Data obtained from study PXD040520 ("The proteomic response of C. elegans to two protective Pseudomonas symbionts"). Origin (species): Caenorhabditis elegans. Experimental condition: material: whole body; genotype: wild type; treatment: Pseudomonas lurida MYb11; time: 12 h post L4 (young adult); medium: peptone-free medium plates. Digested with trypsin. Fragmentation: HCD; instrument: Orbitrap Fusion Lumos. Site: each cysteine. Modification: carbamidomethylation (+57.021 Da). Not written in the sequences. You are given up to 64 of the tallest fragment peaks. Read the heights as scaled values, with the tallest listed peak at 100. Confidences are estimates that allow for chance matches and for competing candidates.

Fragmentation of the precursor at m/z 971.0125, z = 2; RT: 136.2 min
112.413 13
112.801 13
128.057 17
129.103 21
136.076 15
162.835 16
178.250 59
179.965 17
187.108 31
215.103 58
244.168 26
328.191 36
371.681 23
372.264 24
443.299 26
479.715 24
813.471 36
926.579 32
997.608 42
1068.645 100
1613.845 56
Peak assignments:
244.168 → y2
372.264 → y3
443.299 → y4
813.471 → y7
926.579 → y8
997.608 → y9
1068.645 → y10
1613.845 → y15
215.103 → b2
328.191 → b3
129.103 → y1-H2O
187.108 → a2
Top hit: DVISDDEVAAIQELAKPK
Probability: 99%
Runners-up: none found
Precursor mass error: +0.1 ppm
Matched intensity: 71%
Backbone bonds with an ion: 9 of 17
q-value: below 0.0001
Species: Caenorhabditis elegans